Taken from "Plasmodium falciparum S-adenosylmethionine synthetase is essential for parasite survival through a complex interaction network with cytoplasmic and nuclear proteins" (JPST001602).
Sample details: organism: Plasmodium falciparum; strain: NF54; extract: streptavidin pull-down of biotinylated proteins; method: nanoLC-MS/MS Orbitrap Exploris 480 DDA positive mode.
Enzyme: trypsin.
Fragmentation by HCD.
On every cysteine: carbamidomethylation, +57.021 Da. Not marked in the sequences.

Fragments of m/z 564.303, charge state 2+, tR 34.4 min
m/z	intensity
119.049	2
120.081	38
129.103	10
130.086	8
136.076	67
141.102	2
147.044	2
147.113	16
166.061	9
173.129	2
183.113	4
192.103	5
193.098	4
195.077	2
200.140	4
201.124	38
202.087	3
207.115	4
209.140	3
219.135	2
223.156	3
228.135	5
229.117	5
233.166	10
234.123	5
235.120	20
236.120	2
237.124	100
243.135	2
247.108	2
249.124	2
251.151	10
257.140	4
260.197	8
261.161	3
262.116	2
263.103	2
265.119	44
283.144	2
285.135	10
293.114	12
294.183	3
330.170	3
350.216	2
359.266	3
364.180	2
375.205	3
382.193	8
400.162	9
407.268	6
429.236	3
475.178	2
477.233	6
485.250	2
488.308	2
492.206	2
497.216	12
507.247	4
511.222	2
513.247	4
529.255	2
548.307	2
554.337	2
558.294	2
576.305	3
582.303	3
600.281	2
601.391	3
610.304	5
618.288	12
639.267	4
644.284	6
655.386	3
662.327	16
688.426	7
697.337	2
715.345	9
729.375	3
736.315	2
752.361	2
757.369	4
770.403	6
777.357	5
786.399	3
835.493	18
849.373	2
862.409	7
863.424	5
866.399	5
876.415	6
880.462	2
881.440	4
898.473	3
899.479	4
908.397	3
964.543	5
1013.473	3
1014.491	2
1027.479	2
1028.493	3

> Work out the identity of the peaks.
- y1, 147.113
- y2, 260.197
- y3, 359.266
- y4, 488.308
- y5, 601.391
- y6, 688.426
- y7, 835.493
- y8, 964.543
- b2, 293.114
- y1-H2O, 129.103
- y1-NH3, 130.086
- a2, 265.119
- int SLEV, 429.236
- int EFSL, 477.233
- imm. F, 120.081
- imm. Y, 136.076

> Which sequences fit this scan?
1. YEFSLEVIK (confident)

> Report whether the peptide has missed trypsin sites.
No site was missed.

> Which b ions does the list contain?
b2.